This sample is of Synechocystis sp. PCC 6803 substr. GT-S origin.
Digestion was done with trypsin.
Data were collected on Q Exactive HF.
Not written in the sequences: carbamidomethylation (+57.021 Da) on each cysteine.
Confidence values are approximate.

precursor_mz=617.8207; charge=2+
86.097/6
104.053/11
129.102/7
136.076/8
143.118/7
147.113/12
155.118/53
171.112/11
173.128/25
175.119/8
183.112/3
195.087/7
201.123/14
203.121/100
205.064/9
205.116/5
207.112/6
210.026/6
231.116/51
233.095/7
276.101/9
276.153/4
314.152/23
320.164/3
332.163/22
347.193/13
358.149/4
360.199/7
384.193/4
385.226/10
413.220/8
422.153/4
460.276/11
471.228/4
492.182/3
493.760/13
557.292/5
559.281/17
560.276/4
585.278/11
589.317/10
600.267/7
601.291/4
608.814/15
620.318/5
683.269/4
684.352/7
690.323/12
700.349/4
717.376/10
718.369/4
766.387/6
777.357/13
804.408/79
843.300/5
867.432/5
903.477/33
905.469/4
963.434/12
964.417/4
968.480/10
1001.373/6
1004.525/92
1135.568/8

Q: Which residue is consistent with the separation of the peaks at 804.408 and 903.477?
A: The distance between the peaks is 99.069, which fits the residue mass of valine (V), 99.068.

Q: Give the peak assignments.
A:
| m/z | ion |
|---|---|
| 147.113 | y1 |
| 276.153 | y2 |
| 347.193 | y3 |
| 460.276 | y4 |
| 589.317 | y5 |
| 717.376 | y6 |
| 804.408 | y7 |
| 903.477 | y8 |
| 1004.525 | y9 |
| 1135.568 | y10 |
| 231.116 | b2 |
| 332.163 | b3 |
| 129.102 | y1-H2O |
| 700.349 | y6-NH3 |
| 493.760 | y9-H2O^2 |
| 559.281 | y10-H2O^2 |
| 314.152 | b3-H2O |
| 413.220 | b4-H2O |
| 203.121 | a2 |
| 608.814 | precursor-H2O^2 |
| 173.128 | internal-TV-CO |
| 183.112 | internal-TV-H2O |
| 201.123 | internal-TV |
| 233.095 | internal-MT |
| 86.097 | L/I immonium |
| 104.053 | M immonium |

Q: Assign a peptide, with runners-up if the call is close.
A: {"VMTVSQELAEK": "99%"}

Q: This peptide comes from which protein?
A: Nucleoside diphosphate kinase (ndk, P74494), residues 37 to 47.

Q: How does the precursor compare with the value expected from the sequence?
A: The theoretical value, m/z 617.8210, yields a relative error of -0.5 ppm.